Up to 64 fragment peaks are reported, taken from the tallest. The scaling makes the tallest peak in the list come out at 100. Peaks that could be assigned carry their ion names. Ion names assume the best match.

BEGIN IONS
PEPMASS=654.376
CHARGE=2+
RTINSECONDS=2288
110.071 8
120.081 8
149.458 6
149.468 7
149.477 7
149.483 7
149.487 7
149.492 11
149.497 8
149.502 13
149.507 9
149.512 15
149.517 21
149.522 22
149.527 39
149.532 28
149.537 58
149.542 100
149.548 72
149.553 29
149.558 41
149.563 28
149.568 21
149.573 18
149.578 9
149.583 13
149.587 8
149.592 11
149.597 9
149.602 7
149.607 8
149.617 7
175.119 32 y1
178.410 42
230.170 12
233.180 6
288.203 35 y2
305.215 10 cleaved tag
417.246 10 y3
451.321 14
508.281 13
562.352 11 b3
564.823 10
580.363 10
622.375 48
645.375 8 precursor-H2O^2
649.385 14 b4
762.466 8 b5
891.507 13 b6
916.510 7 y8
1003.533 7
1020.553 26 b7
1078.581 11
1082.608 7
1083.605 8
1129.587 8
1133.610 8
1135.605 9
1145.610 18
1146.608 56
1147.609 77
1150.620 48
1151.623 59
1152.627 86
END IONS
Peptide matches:
* (tmtpro)-SGLSLEELR | 90%
Modifications: a TMTpro tag on the N-terminus; Monoisotopic mass: 1306.7417 Da; Backbone bonds with an ion: 7 of 8; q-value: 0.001; Protein match: Kinesin-like protein KIF1B (KIF1B, O60333); Taxon: Homo sapiens; Order taken from the database: G2-L3

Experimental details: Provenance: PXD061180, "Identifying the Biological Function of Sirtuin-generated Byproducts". Sample: Homo sapiens. Recorded for this sample: strain: HCT116; material: cell lysate; extract: soluble fraction after 48-58 °C heat gradient; multiplexed treatments: water control, O-acetyl-ADP-ribose, ADP-ribose, nicotinamide, NAD, AMP (1 mM each). Proteolytic enzyme: trypsin. Spectra from Orbitrap Fusion Lumos, fragmentation method HCD.